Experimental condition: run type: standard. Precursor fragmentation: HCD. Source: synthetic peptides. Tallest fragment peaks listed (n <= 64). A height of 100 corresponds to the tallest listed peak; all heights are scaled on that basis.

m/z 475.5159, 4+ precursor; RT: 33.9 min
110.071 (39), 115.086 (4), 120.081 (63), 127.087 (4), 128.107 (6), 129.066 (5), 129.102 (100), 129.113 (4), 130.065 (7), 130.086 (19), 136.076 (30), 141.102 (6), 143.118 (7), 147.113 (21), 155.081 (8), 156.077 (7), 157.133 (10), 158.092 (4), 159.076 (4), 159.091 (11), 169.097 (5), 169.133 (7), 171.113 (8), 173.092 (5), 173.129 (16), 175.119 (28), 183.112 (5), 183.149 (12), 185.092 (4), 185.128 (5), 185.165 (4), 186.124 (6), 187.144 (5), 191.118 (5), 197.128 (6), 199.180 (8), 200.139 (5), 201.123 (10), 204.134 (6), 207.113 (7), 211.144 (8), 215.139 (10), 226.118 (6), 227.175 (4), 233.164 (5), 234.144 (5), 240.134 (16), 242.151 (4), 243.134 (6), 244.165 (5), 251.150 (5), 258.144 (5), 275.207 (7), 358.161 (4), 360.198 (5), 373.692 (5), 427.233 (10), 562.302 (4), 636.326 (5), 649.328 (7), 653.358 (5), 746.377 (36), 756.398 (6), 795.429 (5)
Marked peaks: [(120.081, "b2-H2O^2"), (746.377, "y8"), (175.119, "y1"), (240.134, "b2-NH3"), (159.091, "imm. W"), (649.328, "y7"), (756.398, "y14-H2O^2"), (373.692, "y8^2"), (129.113, "imm. R"), (158.092, "y1-NH3")]
Best candidate: QKLWNILEKPGSSTAAR
How sure: 0.60
Close rivals: another sequence or form (confidence 0.40)